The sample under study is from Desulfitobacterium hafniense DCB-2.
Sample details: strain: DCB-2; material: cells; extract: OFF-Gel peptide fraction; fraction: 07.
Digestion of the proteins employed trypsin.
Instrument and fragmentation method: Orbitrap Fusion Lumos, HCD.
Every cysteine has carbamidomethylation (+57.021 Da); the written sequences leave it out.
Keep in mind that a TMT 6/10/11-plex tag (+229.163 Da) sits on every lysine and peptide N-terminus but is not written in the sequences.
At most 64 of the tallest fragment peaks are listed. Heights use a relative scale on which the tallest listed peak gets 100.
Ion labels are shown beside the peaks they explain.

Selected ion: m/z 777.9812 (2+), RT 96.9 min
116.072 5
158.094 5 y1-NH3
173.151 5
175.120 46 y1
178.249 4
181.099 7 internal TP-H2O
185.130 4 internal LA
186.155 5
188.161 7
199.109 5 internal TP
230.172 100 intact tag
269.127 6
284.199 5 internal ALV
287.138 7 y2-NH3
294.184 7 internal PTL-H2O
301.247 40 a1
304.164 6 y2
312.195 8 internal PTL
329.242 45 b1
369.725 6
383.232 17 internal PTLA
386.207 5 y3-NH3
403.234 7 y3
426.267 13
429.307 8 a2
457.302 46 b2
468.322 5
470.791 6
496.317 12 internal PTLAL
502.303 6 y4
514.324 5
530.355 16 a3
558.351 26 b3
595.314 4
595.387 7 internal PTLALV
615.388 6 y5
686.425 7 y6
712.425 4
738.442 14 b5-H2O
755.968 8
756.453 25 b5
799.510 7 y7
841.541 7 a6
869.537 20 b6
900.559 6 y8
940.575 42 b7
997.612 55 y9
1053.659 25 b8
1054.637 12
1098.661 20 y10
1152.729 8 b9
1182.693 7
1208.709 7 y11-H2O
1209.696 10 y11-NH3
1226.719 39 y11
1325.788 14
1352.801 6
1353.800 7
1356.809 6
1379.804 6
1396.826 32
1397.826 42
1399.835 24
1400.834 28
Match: VQTPTLALVVER
Confidence in the match: 99%
Also possible: none
Calculated monoisotopic mass: 1553.9344 Da; Share of listed intensity explained: 73%; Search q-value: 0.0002; Source protein: DNA topoisomerase 3 (topB, B8FZ29); Residues: 191-202; Observed mass: 1553.948 Da; Order not shown by the fragments: none